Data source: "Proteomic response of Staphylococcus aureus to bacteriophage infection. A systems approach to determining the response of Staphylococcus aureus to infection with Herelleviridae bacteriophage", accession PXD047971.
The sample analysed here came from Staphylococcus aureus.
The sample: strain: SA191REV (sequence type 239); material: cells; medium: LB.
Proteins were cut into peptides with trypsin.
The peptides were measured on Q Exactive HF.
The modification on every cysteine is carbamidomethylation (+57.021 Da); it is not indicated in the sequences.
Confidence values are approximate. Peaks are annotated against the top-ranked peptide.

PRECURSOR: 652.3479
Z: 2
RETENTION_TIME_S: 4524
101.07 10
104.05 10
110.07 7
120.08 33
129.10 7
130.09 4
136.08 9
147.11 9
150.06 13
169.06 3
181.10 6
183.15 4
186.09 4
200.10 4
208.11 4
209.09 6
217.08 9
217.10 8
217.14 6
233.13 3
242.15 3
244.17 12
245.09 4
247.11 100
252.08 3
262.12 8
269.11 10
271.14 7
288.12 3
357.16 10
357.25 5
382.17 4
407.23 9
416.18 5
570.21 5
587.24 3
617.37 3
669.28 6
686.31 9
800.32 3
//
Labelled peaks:
147.11  y1 +K
357.25  y3 +PI
269.11  b2 +MH
416.18  b3 +F
129.10  y1-H2O
130.09  y1-NH3
104.05  M immonium
110.07  H immonium
120.08  F immonium
136.08  Y immonium
Putative IDs: {"MHFGLYPTPIK": "90%"}
Formula: C63H94N14O14S
Monoisotopic mass: 1302.6795 Da
Backbone bonds with an ion: 4 of 10
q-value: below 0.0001
Protein: Abi-alpha protein (rep, Q84BP2)
Residues: 165-175
Organism: Staphylococcus aureus
Observed mass: 1302.681 Da